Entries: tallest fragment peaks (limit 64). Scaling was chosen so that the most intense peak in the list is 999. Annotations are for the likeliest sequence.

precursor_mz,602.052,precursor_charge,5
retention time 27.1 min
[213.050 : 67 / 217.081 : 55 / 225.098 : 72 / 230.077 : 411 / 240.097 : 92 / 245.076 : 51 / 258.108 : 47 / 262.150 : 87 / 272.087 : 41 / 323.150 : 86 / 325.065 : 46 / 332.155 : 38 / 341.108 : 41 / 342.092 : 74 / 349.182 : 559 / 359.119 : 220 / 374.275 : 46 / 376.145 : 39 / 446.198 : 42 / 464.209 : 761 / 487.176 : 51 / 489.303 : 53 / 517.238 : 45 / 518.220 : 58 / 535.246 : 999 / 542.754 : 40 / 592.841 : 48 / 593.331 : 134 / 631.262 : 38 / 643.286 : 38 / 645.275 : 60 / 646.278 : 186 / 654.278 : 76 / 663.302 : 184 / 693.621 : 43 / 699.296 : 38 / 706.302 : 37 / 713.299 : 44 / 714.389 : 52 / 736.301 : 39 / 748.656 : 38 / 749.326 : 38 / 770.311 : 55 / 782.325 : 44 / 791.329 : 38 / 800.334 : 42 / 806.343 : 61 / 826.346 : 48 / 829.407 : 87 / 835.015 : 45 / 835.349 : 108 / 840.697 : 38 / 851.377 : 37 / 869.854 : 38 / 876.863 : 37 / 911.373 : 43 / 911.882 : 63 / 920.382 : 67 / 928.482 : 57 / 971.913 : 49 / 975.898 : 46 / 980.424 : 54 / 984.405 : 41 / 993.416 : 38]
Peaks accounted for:
| m/z | ion |
|---|---|
| 262.15 | y(2) +SR |
| 349.18 | y(3) +S |
| 464.21 | y(4) +D |
| 535.25 | y(5) +A |
| 663.30 | y(6) +Q |
| 332.16 | y(6)^2 |
| 851.38 | y(8) +ST |
| 980.42 | y(17)^2 |
| 840.70 | y(23)^3 |
| 230.08 | b(2) +ND |
| 359.12 | b(3) +E |
| 487.18 | b(4) +Q |
| 446.20 | y(4)-18 |
| 518.22 | y(5)-17 |
| 646.28 | y(6)-17 |
| 323.15 | y(6)-18^2 |
| 971.91 | y(17)-17^2 |
| 213.05 | b(2)-17 |
| 341.11 | b(3)-18 |
| 342.09 | b(3)-17 |
| 217.08 | DE-28 internal |
| 225.10 | HS internal |
| 240.10 | EQ-18 internal |
| 245.08 | DE internal |
| 258.11 | EQ internal |
Best candidate: NDEQSGDGSR(cit)HSWSHHHEASTQADSSR
Probability correct: 0.70
Runners-up: NDEQSGDGSRHSWSHHHEASTQADSSR isolated at M+1 (0.10)
The extra dalton could be deamidation or an isotope peak.
Protein: Filaggrin (FLG, P20930)
Location: 3491-3517

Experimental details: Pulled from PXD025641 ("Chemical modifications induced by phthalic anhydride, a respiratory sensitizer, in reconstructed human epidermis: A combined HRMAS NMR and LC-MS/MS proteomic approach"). Material from Homo sapiens was analysed. The study examines how the respiratory sensitizer phthalic anhydride chemically modifies proteins in a reconstructed human epidermis model. Epidermis samples topically exposed to 13C-labelled phthalic anhydride were analysed by shotgun proteomics to find haptenated residues, alongside a control sample. Sample conditions: material: reconstructed human epidermis. The protease used was trypsin. The peptides were measured on Q Exactive HF.